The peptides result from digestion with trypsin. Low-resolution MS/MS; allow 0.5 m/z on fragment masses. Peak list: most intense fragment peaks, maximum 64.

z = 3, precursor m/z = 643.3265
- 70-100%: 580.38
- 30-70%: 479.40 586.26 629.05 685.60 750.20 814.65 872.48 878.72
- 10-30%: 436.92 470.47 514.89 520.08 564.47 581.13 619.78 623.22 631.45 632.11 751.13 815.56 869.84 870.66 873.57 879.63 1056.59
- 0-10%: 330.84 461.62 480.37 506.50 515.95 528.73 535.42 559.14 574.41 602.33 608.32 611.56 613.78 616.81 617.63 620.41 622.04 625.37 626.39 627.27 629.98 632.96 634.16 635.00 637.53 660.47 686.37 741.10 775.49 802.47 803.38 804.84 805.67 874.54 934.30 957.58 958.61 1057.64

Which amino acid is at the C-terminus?
R, arginine.

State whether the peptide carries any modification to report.
No.

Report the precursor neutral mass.
The calculation (m/z − 1.00728) × 3 returns 1926.958 Da.

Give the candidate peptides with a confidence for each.
ATQEEIERVPDDELKR
Estimated probability: 99%
Next best: none found

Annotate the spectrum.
{"y5(2+)": 330.84, "y7(2+)": 436.92, "b8-H2O(2+)": 470.47, "b8(2+)": 479.40, "b9(2+)": 528.73, "b5": 559.14, "y9(2+)": 564.47, "y14(3+)": 586.26, "y15(3+) or y10-H2O(2+)": 619.78, "y10(2+)": 629.05, "b11(2+)": 635.00, "y5": 660.47, "y11(2+)": 685.60, "y12(2+)": 750.20, "y6": 775.49, "y13(2+)": 814.65, "y7": 872.48, "y7 13C": 873.57, "y14(2+)": 878.72, "b8": 957.58, "b8 13C": 958.61, "b9": 1056.59, "b9 13C": 1057.64}

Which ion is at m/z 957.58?
m/z 957.58 is assigned as b8, that is, the first 8 residues (ATQEEIER), charge 1+.

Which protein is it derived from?
Uncharacterized protein (A0A8W8M9W7), residues 198 to 213; it is shared, with other genes numbering 1.

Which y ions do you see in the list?
y5, y6, y7, y9, y10, y11, y12, y13 and y14.